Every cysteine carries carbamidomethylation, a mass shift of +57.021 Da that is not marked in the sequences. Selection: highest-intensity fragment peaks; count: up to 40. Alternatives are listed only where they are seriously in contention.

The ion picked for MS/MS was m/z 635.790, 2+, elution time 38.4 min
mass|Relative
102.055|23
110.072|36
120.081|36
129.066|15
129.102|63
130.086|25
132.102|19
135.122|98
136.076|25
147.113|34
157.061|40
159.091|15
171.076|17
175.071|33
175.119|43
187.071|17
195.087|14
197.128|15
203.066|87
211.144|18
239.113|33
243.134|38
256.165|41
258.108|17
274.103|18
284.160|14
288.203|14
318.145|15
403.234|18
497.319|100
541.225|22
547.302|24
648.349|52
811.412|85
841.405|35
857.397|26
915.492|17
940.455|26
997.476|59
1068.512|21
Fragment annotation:
b(2): 203.07
y(6): 811.41
y(8): 997.48
y(5): 648.35
y(1): 175.12
a(2): 175.07
y(7): 940.46
immonium Y: 136.08
y(4): 547.30
immonium E: 102.06
y(9): 1068.51
b(3): 274.10
internal AGE: 258.11
y(2): 288.20
Best candidate: SDAGEYTCVLR [secure, 99%]
Monoisotopic mass: 1269.5660 Da | Intensity explained: 39% | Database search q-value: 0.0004 | Protein match: Titin (Ttn, A2ASS6) | Residues: 12972-12982 | Specificity: one end was not made by the enzyme | Stretches of unproven order: S1-D2, C8-V9

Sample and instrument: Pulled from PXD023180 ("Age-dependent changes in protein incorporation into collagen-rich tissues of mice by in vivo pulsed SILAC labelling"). Taxon: Mus musculus. Sample conditions: treatment: pulsed SILAC heavy lysine diet. The proteins had been digested by trypsin. Ions fragmented via HCD.